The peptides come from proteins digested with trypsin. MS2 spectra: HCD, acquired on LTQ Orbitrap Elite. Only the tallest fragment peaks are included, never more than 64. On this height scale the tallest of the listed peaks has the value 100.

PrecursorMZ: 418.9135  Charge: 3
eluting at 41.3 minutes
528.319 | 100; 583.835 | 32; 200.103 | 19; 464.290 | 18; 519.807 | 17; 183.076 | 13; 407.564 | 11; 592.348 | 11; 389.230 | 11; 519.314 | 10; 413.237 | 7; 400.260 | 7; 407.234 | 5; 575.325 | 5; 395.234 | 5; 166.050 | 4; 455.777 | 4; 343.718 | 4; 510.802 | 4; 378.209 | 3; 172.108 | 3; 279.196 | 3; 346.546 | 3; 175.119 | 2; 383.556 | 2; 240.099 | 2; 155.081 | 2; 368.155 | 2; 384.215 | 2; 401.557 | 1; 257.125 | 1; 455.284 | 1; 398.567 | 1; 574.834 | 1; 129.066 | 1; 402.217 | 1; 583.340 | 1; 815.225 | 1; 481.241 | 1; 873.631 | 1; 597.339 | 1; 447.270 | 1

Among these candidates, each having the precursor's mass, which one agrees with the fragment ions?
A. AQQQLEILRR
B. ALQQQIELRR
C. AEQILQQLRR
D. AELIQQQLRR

A fits best. A count of matched b and y ions gives 8 for A, 3 for B, 2 for C and 2 for D.

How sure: 0.99
Explained peaks: a2 at 172.108; y1 at 175.119; b2-NH3 at 183.076; b2 at 200.103; QQ internal at 257.125; y4^2 at 279.196; y5^2 at 343.718; y9^3 at 395.234; y6^2 at 400.260; prec-NH3^3 at 413.237; y7-H2O^2 at 455.284; y7-NH3^2 at 455.777; y7^2 at 464.290; y8-H2O^2 at 519.314; y8-NH3^2 at 519.807; y8^2 at 528.319; y9-H2O^2 at 583.340; y9-NH3^2 at 583.835; y9^2 at 592.348